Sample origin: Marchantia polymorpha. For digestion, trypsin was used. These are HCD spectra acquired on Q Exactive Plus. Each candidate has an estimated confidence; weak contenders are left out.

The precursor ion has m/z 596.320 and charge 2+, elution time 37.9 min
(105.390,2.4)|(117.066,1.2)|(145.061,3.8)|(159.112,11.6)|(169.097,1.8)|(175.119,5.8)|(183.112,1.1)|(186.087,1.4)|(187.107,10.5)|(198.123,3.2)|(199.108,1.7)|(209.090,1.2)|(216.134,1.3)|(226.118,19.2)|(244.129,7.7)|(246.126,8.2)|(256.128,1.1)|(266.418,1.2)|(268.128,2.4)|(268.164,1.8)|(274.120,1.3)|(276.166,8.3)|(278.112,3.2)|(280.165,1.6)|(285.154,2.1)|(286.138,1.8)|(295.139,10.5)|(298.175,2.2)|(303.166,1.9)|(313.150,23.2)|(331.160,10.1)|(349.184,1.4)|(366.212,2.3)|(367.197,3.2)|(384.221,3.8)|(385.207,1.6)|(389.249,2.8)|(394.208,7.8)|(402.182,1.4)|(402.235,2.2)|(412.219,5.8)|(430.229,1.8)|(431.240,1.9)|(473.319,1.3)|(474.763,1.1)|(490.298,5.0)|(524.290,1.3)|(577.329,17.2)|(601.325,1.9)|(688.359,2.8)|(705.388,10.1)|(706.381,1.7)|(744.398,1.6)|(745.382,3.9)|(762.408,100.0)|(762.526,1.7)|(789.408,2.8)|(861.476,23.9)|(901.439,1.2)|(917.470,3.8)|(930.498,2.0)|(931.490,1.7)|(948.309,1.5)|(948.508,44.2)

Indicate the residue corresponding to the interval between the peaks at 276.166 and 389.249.
Observed difference: 113.083. Matching residue: leucine or isoleucine (L/I). Residue mass: 113.084.

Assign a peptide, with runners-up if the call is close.
1) GSVSVGQSTLTR (0.99)

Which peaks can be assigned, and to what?
175.12 is y1, 276.17 is y2, 389.25 is y3, 490.30 is y4, 577.33 is y5, 705.39 is y6, 762.41 is y7, 861.48 is y8, 431.24 is y8^2, 948.51 is y9, 524.29 is y10^2, 145.06 is b2, 244.13 is b3, 331.16 is b4, 430.23 is b5, 688.36 is y6-17, 744.40 is y7-18, 745.38 is y7-17, 930.50 is y9-18, 931.49 is y9-17, 226.12 is b3-18, 313.15 is b4-18, 412.22 is b5-18, 117.07 is a2, 216.13 is a3, 303.17 is a4, 402.24 is a5, 159.11 is SV-28 internal, 169.10 is SV-18 internal, 186.09 is GQ internal, 187.11 is SV internal, 285.15 is VGQ internal

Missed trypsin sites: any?
No missed sites.

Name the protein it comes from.
Cytochrome b6 (petB, P06248), residues 171 to 182.

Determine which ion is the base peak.
At m/z 762.408 the ion is y7, which denotes the last 7 residues (GQSTLTR), charge 1+.

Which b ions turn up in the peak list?
b2, b3, b4 and b5.